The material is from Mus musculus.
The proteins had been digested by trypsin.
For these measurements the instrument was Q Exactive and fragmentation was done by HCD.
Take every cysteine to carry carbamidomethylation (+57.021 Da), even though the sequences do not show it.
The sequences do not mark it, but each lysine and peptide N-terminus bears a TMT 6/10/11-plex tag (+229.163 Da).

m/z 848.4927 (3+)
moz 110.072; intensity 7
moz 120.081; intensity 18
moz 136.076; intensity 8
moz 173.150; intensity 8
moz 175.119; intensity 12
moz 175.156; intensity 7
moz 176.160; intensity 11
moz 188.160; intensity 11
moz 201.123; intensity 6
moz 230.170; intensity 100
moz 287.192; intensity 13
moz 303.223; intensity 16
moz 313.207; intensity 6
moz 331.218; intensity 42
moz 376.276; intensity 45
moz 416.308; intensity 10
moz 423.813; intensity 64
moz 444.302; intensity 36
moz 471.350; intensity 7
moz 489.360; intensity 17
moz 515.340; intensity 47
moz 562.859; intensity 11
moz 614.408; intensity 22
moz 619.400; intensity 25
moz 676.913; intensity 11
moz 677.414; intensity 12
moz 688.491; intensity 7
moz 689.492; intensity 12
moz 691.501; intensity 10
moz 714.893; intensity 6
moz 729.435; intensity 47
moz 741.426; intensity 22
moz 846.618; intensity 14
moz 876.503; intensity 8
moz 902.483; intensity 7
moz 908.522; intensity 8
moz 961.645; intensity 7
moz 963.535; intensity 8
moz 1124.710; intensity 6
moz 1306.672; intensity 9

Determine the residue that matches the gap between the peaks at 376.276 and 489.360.
The residue mass of leucine or isoleucine (L/I) is 113.084, which matches the gap of 113.084.

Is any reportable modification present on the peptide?
No, none.

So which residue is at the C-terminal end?
Lysine [K].

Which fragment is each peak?
376.276: y1 | 489.360: y2 | 846.618: y3 | 423.813: y3++ | 961.645: y4 | 1124.710: y5 | 562.859: y5++ | 619.400: y6++ | 676.913: y7++ | 331.218: b1 | 444.302: b2 | 515.340: b3 | 614.408: b4 | 729.435: b5 | 876.503: b6 | 963.535: b7 | 1306.672: b10 | 471.350: y2-H2O | 303.223: a1 | 416.308: a2 | 201.123: internal-SL | 120.081: imm F | 136.076: imm Y | 230.170: cleaved tag | 677.414: y7++ isotope

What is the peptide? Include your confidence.
TIAVDFSLDDIYDKIK
Conf.: secure, 99%

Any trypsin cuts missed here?
1 missed: after K14.